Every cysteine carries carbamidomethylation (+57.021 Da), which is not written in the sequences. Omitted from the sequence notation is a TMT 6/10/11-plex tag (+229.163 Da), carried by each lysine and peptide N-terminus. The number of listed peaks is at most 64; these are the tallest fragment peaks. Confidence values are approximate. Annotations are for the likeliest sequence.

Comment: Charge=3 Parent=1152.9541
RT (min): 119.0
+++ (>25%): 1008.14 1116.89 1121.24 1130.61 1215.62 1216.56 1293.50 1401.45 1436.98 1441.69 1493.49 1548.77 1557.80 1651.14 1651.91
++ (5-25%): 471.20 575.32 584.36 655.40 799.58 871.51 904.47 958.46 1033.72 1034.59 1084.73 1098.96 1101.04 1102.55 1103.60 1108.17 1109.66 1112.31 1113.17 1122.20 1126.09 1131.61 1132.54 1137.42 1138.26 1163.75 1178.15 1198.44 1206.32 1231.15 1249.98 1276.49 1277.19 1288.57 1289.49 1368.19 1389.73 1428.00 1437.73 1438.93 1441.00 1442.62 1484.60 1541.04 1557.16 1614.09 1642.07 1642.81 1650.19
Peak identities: 575.32 = y3, 904.47 = y6, 1130.61 = y8, 1288.57 = y10, 1389.73 = y11, 1008.14 = y16++, 1121.24 = y18++, 1206.32 = y20++, 1293.50 = y22++, 1401.45 = y24++, 1436.98 = y25++, 1493.49 = y26++, 1557.80 = y27++, 471.20 = b2, 584.36 = b3, 655.40 = b4, 871.51 = b6, 958.46 = b7, 1102.55 = b9, 1215.62 = b10, 1441.69 = b12, 799.58 = b13++, 1084.73 = b18++, 1163.75 = b20++, 1276.49 = b22++, 1541.04 = b27++, 1103.60 = b9 isotope, 1131.61 = y8 isotope, 1216.56 = b10 isotope, 1289.49 = y10 isotope, 1442.62 = b12 isotope
Proposed peptide: IQIASESSGIPERPCVLTGTPESIEQAK isolated at M+1, 90%
Modified residues: only the fixed ones; Calculated mass: 3454.8383 Da; From protein: Far upstream element-binding protein 3 (FUBP3, Q96I24); Location: 111-138; Neutral mass: 3455.840 Da (M+1 peak)

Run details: This sample is of Homo sapiens origin. The proteins underwent trypsin digestion. Fragment spectra were generated by CID and measured on Orbitrap Fusion. The fragment scans are low resolution (about ±0.5 m/z).